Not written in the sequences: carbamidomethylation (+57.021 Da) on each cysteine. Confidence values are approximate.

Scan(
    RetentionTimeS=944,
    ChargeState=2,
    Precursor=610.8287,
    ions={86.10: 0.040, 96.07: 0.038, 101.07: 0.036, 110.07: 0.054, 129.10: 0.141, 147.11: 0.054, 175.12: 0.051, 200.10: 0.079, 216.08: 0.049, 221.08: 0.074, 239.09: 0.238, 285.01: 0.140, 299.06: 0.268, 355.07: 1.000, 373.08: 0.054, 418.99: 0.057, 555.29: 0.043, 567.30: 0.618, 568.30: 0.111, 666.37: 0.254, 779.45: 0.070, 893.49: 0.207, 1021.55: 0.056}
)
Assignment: AQQNIVPASHR (confidence 0.99)
Modifications: none
Precursor mass error: +0.6 ppm
Bond coverage: 6 of 10
Measured neutral mass: 1219.643 Da
Fragment matches:
  567.30 y5
  666.37 y6
  893.49 y8
  200.10 b2
  779.45 y7
  1021.55 y9
  110.07 immonium H
  175.12 y1
  555.29 b5
  86.10 immonium L/I
  101.07 immonium Q

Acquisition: Taxonomy: Nasonia vitripennis. Digestion of the proteins employed trypsin. Measured on Q Exactive HF.